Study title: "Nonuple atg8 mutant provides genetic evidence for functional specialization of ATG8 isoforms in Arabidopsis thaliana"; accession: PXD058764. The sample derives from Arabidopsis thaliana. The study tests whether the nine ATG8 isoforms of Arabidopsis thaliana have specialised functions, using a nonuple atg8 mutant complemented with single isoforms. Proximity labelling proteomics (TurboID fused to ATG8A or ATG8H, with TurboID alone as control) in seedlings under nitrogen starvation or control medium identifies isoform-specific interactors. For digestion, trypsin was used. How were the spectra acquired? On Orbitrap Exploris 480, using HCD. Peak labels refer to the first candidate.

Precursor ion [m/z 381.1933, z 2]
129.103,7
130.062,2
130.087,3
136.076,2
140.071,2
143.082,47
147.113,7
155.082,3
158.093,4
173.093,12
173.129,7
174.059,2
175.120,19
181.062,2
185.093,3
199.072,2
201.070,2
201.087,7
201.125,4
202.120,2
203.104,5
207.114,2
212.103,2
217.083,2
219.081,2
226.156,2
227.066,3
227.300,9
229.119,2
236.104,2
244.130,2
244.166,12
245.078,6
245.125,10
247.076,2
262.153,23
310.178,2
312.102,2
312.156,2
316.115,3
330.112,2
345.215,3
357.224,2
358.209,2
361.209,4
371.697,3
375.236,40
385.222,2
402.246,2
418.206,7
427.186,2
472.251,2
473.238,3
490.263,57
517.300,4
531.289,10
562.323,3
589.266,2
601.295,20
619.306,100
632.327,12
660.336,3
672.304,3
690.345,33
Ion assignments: 175.120 is y1 | 262.153 is y2 | 375.236 is y3 | 490.263 is y4 | 619.306 is y5 | 690.345 is y6 | 143.082 is b2 | 158.093 is y1-NH3 | 245.125 is y2-NH3 | 357.224 is y3-H2O | 358.209 is y3-NH3 | 472.251 is y4-H2O | 473.238 is y4-NH3 | 601.295 is y5-H2O | 244.130 is a3 | 173.093 is int AE-CO | 173.129 is int IS-CO | 201.087 is int AE | 201.125 is int IS | 217.083 is int ED-CO | 227.066 is int ED-H2O | 229.119 is int DI | 245.078 is int ED | 316.115 is int AED
Top candidate: AAEDISR
Confidence: near certain
Alternative assignments: none found
PTMs: none
Chemical formula: C30H52N10O13
Calculated mass: 760.3715 Da
Share of listed intensity explained: 74%
Cleavages seen: 6 of 6
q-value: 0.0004
Observed mass: 760.372 Da
Order taken from the database: none